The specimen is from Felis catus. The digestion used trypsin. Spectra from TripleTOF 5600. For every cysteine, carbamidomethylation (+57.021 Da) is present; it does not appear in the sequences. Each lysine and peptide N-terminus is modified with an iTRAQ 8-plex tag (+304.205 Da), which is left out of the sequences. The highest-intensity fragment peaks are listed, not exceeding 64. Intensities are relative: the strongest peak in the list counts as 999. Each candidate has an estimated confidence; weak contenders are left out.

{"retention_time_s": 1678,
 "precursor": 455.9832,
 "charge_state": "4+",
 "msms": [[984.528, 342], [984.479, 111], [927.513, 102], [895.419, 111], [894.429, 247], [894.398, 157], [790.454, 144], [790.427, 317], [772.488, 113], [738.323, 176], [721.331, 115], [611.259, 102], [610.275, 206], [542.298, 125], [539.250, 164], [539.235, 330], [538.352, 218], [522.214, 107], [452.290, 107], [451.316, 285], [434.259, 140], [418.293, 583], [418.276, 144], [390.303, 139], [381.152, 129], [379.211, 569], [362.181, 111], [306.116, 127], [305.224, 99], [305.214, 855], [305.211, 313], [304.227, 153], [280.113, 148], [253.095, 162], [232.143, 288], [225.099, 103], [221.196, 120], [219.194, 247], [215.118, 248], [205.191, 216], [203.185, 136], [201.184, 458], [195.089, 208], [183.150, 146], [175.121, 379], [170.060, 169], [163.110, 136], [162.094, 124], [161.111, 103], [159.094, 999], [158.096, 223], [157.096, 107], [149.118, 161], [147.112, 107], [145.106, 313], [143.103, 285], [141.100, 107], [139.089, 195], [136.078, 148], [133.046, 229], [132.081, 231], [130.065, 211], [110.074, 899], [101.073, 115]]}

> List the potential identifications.
LWADHGVQACFGR
Match confidence: 0.99

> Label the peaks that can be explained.
110.074 -> Imm-H, 157.096 -> int. GV, 159.094 -> Imm-W, 175.121 -> y1, 195.089 -> int. HG, 225.099 -> int. DH-CO, 232.143 -> y2, 253.095 -> int. DH, 305.214 -> whole tag, 362.181 -> y3-NH3, 379.211 -> y3, 381.152 -> int. ADHG, 390.303 -> a1, 418.293 -> b1, 522.214 -> y4-NH3, 539.235 -> y4, 542.298 -> b7++, 610.275 -> y5, 738.323 -> y6, 790.427 -> b4, 894.429 -> y8, 927.513 -> b5, 984.528 -> b6

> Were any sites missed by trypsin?
Missed sites: 0.

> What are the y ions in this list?
y1, y2, y3, y4, y5, y6 and y8.

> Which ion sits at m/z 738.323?
mz=738.323; ion=y6; description=the last 6 residues (QACFGR), charge 1+

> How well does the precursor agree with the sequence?
m/z calculated: 455.9846. Resulting error: -3.2 ppm.